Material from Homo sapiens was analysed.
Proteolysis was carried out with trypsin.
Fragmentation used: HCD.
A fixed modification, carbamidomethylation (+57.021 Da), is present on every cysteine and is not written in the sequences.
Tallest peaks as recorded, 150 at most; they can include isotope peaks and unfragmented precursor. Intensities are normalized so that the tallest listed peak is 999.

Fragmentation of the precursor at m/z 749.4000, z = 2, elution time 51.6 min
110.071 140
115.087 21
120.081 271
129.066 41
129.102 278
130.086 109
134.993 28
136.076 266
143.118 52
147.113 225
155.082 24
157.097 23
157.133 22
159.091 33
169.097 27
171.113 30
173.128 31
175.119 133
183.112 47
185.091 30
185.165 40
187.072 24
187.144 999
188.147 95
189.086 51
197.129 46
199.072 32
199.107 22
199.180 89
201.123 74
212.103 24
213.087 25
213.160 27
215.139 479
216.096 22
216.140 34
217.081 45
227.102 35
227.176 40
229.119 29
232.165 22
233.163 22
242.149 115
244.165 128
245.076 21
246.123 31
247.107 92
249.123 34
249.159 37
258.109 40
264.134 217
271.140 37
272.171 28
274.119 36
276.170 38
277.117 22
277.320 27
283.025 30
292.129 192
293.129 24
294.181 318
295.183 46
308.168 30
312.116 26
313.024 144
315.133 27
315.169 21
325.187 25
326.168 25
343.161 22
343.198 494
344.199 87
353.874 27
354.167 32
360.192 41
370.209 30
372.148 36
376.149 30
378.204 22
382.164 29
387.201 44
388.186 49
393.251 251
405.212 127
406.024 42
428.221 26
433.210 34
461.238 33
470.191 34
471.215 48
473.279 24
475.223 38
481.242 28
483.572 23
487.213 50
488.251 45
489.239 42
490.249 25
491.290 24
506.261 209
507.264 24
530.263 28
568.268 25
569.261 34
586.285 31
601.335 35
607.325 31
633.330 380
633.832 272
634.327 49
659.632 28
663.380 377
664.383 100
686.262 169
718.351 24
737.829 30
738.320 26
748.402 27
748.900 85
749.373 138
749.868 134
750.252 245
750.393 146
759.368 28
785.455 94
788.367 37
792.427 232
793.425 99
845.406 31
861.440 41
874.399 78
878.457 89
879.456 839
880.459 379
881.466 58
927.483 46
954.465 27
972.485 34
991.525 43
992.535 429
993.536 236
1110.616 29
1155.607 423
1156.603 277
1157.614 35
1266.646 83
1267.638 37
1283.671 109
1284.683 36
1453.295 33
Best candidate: TLQYLSQ[+0.9840]GNVVFK
Confidence: secure, 99%
Observed mass: 1496.785 Da
Residues the ladder does not order: T1-L2, G8-V10
Fragment matches:
immonium F	120.081
y1-H2O	129.102
y1-NH3	130.086
immonium Y	136.076
y1	147.113
int(LS-CO)	173.128
int(LS-H2O)	183.112
int(Q[+0.9840]G)	187.072
a2	187.144
a2 iso1	188.147
int(SQ[+0.9840]-CO)	189.086
b2-H2O	197.129
int(SQ[+0.9840]-H2O)	199.072
int(LS)	201.123
b2	215.139
b2 iso1	216.140
int(SQ[+0.9840])	217.081
int(LQ)	242.149
int(QY-CO)	264.134
int(GNV)	271.140
y2-H2O	276.170
int(QY)	292.129
y2	294.181
y2 iso1	295.183
b3-H2O	325.187
b3-NH3	326.168
b3	343.198
b3 iso1	344.199
int(GNVV)	370.209
y3	393.251
int(LQY)	405.212
b4-H2O	488.251
b4-NH3	489.239
b4	506.261
b4 iso1	507.264
b5-H2O	601.335
y11-H2O 2+	633.330
y11-H2O 2+ iso1	633.832
y6	663.380
y6 iso1	664.383
y7	792.427
y7 iso1	793.425
y8-H2O	861.440
y8	879.456
y8 iso1	880.459
y8 iso2	881.466
y9	992.535
y9 iso1	993.536
y10	1155.607
y10 iso1	1156.603
y10 iso2	1157.614
y11-NH3	1266.646
y11-NH3 iso1	1267.638
y11	1283.671
y11 iso1	1284.683